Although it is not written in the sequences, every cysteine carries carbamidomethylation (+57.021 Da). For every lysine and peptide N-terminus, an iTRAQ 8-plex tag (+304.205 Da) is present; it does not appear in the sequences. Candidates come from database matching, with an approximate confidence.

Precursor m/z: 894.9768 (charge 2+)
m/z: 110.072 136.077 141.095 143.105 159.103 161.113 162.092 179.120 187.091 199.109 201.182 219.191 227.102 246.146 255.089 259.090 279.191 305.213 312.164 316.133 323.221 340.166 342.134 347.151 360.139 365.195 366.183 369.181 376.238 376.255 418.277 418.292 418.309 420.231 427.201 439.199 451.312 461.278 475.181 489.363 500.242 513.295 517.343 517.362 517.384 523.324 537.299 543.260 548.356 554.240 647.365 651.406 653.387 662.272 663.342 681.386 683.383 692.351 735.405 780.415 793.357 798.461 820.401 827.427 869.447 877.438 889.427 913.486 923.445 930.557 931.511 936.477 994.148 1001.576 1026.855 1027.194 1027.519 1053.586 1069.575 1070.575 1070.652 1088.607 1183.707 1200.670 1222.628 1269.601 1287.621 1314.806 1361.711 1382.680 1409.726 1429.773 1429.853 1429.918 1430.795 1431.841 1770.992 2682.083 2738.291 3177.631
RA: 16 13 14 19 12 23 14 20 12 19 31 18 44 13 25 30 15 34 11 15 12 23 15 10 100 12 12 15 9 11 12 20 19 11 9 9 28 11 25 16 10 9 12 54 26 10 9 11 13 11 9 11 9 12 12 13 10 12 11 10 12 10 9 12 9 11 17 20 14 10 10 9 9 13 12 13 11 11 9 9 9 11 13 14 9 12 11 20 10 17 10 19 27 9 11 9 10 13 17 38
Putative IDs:
1. LVPSGTAASLLDPED (confident, 99%)
PTMs: only the fixed ones; Theoretical neutral mass: 1787.9460 Da; Precursor mass error: -3.9 ppm; Explained intensity: 20%; Bonds covered: 7 of 14; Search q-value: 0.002; Taxon: Arachis hypogaea; Peptide ends: one end was not made by the enzyme
Peak annotations:
m/z 360.14: y3
m/z 418.29: b1
m/z 517.36: b2
m/z 930.56: b7
m/z 1001.58: b8
m/z 1088.61: b9
m/z 1314.81: b11
m/z 342.13: y3-H2O
m/z 1183.71: b10-H2O
m/z 489.36: a2
m/z 305.21: cleaved tag

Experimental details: The sample was obtained from Arachis hypogaea. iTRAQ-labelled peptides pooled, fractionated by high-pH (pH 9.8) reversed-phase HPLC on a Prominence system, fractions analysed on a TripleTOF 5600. Recorded for this sample: run type: fraction series; material: shell; extract: high-pH reversed-phase peptide fraction; itraq channels: mixed treatment conditions. Proteins were subjected to digestion with trypsin. Acquisition instrument: TripleTOF 5600.